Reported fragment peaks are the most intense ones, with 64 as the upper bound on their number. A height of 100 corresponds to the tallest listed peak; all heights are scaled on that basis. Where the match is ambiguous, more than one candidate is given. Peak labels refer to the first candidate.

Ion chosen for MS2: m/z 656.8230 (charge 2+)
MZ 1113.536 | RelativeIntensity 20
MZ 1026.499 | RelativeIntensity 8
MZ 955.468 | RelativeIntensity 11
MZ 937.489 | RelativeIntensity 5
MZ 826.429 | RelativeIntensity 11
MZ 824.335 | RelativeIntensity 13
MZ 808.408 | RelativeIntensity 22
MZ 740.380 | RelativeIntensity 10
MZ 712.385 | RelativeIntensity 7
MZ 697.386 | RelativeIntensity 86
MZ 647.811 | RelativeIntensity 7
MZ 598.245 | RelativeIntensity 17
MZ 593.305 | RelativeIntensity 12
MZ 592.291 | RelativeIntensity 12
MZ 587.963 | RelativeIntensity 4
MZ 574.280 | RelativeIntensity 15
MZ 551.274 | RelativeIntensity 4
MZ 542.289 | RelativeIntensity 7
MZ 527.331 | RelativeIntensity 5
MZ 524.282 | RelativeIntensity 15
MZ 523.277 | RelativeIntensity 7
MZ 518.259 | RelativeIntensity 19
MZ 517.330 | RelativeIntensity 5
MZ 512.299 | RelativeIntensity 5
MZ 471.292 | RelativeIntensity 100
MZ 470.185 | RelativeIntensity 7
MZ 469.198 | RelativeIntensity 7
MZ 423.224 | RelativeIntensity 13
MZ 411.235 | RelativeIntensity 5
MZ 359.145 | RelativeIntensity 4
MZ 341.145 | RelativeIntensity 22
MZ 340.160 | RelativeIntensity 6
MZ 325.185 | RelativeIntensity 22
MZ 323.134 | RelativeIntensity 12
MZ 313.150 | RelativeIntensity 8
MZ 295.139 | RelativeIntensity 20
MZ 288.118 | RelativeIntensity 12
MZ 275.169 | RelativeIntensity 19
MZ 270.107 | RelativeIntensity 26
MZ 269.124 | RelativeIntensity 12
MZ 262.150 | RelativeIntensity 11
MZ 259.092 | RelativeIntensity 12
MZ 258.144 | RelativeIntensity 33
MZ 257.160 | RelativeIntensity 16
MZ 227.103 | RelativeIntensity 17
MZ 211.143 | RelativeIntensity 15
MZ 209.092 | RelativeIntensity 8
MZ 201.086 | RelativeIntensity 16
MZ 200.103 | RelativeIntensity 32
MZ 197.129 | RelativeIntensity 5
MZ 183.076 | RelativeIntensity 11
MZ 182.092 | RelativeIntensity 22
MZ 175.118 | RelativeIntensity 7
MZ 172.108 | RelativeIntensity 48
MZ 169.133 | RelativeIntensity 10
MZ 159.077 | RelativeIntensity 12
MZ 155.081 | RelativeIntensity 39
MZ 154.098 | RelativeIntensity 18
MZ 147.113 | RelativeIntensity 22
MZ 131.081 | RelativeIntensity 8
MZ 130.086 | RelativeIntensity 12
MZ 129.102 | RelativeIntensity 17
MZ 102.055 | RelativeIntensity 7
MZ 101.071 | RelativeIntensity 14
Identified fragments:
a1: 101.071
immonium E: 102.055
y1-H2O: 129.102
y1-NH3: 130.086
int AS-CO: 131.081
y1: 147.113
int AS: 159.077
int PV-CO: 169.133
a2: 172.108
b2-H2O: 182.092
b2-NH3: 183.076
int PV: 197.129
b2: 200.103
int AE: 201.086
int EP-H2O: 209.092
int EP: 227.103
y2-H2O: 257.160
y2-NH3: 258.144
int EE: 259.092
b3-H2O: 269.124
b3-NH3: 270.107
y2: 275.169
int SAE: 288.118
int PVQ: 325.185
b4-H2O: 340.160
b4-NH3: 341.145
int PEPV: 423.224
b5-H2O: 469.198
b5-NH3: 470.185
y4: 471.292
b6-H2O: 598.245
precursor-H2O(2+): 647.811
y6: 697.386
y7-H2O: 808.408
b8-H2O: 824.335
y7: 826.429
y8: 955.468
y9: 1026.499
y10: 1113.536
Hits: {"QASAEEPEPVQK": "99%"}
Chemical formula: C55H89N15O22
Monoisotopic mass: 1311.6307 Da
Explained intensity: 74%
Bonds covered: 8 of 11
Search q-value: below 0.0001
Protein match: Uncharacterized protein YtlQ (ytlQ, O34471)
Residues: 48-59

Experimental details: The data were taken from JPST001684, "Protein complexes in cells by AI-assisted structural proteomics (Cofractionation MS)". Organism(s): Bacillus subtilis subsp. subtilis str. 168. Conditions of this sample: strain: 168. The digesting enzyme was trypsin. Instrument of acquisition: Q Exactive.